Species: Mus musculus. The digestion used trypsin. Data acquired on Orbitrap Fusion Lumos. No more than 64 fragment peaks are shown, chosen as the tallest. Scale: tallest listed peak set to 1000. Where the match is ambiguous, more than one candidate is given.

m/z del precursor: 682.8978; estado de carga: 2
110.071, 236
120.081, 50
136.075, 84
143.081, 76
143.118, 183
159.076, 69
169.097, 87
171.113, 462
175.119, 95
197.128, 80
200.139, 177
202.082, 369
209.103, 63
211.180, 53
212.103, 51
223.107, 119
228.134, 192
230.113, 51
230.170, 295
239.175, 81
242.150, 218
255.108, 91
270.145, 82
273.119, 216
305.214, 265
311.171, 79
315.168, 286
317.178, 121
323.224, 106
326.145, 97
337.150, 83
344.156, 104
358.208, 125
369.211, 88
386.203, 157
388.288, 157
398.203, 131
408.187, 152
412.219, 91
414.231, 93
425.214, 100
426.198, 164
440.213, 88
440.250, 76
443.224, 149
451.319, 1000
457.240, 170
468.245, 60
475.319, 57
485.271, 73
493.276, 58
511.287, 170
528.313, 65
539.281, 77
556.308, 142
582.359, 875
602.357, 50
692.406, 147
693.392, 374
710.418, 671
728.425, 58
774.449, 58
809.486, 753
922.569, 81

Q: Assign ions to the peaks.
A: {"143.081": "internal-AA", "143.118": "a2", "159.076": "internal-AS", "171.113": "b2", "200.139": "internal-NI-CO", "202.082": "internal-SN", "212.103": "internal-AAS-H2O", "228.134": "internal-NI", "230.113": "internal-AAS", "242.150": "b3", "255.108": "internal-ASN-H2O", "273.119": "internal-ASN", "305.214": "tag ion", "311.171": "b4-H2O", "315.168": "internal-SNI", "344.156": "internal-AASN", "386.203": "internal-ASNI", "414.231": "internal-SNIV", "425.214": "b5-H2O", "426.198": "b5-NH3", "443.224": "b5", "451.319": "y1", "528.313": "a6", "539.281": "b6-NH3", "556.308": "b6", "582.359": "y2", "692.406": "y3-H2O", "693.392": "y3-NH3", "710.418": "y3", "809.486": "y4", "922.569": "y5"}

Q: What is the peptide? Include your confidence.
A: VAASNIVQMK[+304.2071] (confidence 0.99)

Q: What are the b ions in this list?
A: b2, b3, b5 and b6.

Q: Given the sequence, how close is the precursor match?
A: Calculated m/z: 682.8982; error: -0.6 ppm.

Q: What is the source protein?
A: Proteasome subunit beta type-2 (Psmb2, Q9R1P3), residues 20 to 29.

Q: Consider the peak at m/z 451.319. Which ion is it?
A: m/z: 451.319 | Ion: y1 | Description: the last residue (K), charge 1+